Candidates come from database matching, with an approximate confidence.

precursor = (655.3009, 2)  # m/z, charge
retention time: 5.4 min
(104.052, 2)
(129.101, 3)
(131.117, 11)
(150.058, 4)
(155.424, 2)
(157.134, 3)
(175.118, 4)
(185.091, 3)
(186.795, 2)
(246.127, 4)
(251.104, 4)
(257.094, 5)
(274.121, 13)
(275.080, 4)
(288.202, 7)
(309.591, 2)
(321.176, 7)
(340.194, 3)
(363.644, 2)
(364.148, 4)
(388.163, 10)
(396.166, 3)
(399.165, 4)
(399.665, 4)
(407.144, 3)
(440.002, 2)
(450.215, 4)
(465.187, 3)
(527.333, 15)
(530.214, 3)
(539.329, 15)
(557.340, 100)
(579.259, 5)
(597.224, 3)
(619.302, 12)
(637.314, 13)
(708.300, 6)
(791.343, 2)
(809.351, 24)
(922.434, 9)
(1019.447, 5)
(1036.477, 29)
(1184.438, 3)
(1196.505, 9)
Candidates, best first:
1) IC[+57.0215]NLTEEESSK	99%
PTMs: carbamidomethylation on C2; Chemical formula: C52H88N14O23S; Monoisotopic mass: 1308.5867 Da; Intensity explained: 34%
Fragment annotation: {"y3": 321.176, "y4": 450.215, "y5": 579.259, "y6": 708.300, "y7": 809.351, "y8": 922.434, "y9": 1036.477, "y10": 1196.505, "b2": 274.121, "b3": 388.163, "y1-18": 129.101, "y7-18": 791.343, "y9-17": 1019.447, "a2": 246.127}

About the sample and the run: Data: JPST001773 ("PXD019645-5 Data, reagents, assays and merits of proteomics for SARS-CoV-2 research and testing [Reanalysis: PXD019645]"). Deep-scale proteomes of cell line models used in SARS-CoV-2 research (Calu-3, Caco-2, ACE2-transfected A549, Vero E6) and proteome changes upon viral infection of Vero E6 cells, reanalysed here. Digestion of the proteins employed trypsin. MS/MS acquired on Orbitrap Fusion Lumos.